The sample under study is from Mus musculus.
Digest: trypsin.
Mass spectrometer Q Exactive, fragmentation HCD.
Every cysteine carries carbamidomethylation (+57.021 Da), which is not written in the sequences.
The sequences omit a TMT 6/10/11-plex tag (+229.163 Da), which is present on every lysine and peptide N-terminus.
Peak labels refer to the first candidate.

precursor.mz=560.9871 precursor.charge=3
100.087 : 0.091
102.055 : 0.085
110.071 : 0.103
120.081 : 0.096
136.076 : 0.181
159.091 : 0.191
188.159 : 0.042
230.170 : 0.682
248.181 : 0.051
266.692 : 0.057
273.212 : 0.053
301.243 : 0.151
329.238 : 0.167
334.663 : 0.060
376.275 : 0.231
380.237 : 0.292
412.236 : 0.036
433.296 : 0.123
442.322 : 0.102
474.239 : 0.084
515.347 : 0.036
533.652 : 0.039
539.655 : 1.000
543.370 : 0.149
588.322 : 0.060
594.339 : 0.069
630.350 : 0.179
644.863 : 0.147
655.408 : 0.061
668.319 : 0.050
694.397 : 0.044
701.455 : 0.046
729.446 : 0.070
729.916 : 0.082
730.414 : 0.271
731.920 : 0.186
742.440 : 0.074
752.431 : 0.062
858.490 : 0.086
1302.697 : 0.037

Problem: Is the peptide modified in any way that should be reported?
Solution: Yes, namely oxidation on M8.

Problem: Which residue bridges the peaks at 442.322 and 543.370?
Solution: Gap 101.048: threonine (T), residue mass 101.048.

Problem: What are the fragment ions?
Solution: 376.28 -> y1, 266.69 -> y2^2, 412.24 -> y5^2, 329.24 -> b1, 442.32 -> b2, 543.37 -> b3, 729.45 -> b4, 858.49 -> b5, 515.35 -> y2-NH3, 380.24 -> y5-CH4SO^2, 301.24 -> a1, 701.46 -> a4, 539.66 -> parent-CH4SO^3, 102.06 -> imm(E), 159.09 -> imm(W), 230.17 -> whole tag

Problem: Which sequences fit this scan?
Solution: VLTWESGM(+15.99)RK
Assignment confidence: 0.99

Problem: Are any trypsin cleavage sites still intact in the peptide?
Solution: 1: after R9.

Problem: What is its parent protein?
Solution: Collagen alpha-1(XII) chain (Col12a1, Q60847), residues 2416 to 2425.